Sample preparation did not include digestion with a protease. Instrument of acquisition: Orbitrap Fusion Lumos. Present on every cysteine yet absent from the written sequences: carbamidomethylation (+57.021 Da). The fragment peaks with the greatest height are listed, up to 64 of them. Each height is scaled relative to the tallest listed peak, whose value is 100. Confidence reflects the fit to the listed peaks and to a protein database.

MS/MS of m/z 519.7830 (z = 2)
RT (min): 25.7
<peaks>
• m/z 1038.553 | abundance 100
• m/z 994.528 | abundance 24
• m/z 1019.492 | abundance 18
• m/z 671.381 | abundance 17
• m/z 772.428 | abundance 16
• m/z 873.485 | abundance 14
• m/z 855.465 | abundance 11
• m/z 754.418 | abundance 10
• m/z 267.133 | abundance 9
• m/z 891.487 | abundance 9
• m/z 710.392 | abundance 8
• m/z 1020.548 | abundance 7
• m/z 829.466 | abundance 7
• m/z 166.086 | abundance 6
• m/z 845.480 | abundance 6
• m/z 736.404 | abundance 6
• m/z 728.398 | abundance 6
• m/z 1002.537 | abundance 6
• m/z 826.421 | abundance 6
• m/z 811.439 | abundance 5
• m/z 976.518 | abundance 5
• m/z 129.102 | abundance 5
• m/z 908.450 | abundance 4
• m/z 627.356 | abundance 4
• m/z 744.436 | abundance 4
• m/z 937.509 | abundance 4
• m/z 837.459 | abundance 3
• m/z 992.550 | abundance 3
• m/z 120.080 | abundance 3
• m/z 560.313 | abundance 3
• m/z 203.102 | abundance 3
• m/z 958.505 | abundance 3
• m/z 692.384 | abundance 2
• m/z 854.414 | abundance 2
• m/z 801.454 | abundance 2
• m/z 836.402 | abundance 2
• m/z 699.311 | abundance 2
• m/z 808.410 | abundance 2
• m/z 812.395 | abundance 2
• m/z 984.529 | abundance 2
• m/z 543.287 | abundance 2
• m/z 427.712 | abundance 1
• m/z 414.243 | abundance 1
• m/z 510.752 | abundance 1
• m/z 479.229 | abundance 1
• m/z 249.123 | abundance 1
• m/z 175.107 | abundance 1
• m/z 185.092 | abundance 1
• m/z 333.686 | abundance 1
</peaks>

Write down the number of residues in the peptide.
The peptide has 9 residues.

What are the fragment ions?
120.080 -> immonium F | 166.086 -> y1 | 249.123 -> y2-H2O | 267.133 -> y2 | 543.287 -> b5 | 671.381 -> b6 | 744.436 -> a7 | 754.418 -> b7-H2O | 772.428 -> b7 | 845.480 -> a8 | 855.465 -> b8-H2O | 873.485 -> b8 | 937.509 -> y8 | 1038.553 -> p

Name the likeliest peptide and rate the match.
TPRTSKTTF - 99%

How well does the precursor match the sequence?
That is an error of +0.9 ppm, since the calculated m/z is 519.7826.

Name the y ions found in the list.
y1, y2 and y8.